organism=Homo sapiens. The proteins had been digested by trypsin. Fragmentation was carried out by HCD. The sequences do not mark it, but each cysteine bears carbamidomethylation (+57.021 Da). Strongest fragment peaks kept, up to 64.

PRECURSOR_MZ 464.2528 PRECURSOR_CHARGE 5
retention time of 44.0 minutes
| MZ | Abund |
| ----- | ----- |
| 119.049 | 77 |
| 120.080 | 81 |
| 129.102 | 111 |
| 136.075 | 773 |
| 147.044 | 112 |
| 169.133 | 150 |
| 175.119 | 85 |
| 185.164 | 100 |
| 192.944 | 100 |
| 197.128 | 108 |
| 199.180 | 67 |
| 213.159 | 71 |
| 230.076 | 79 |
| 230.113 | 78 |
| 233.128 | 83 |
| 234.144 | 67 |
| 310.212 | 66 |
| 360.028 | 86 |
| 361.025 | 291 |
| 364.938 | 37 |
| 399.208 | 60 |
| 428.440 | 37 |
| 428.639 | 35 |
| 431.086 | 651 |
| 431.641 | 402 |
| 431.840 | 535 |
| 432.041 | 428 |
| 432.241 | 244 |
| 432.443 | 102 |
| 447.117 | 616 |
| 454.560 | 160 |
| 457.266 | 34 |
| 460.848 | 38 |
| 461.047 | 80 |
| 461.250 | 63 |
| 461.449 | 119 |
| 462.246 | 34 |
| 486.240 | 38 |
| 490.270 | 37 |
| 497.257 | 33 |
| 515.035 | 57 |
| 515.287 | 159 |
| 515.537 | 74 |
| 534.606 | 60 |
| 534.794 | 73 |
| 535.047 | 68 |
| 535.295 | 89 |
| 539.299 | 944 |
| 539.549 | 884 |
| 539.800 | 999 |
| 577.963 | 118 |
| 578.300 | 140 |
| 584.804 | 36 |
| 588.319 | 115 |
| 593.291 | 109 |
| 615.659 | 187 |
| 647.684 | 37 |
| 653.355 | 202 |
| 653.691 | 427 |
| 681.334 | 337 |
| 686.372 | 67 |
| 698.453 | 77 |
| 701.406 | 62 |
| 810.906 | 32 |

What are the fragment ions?
Imm-Y 136.075 | y1 175.119 | a2 233.128 | y3 399.208 | y18⁵⁺ 431.641 | y18⁵⁺+i 431.840 | y18⁵⁺+2i 432.041 | y18⁵⁺+3i 432.241 | y11³⁺ 454.560 | precursor-NH3⁵⁺ 460.848 | precursor-NH3⁵⁺+i 461.047 | precursor-NH3⁵⁺+2i 461.250 | precursor-NH3⁵⁺+3i 461.449 | y4 486.240 | y12³⁺ 497.257 | y14³⁺ 577.963 | y14³⁺+i 578.300 | y15³⁺ 615.659 | y16³⁺ 653.355 | y16³⁺+i 653.691 | y11²⁺ 681.334 | y17³⁺ 686.372

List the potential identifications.
YPVLLLEKPLDREHQSSHR - 99%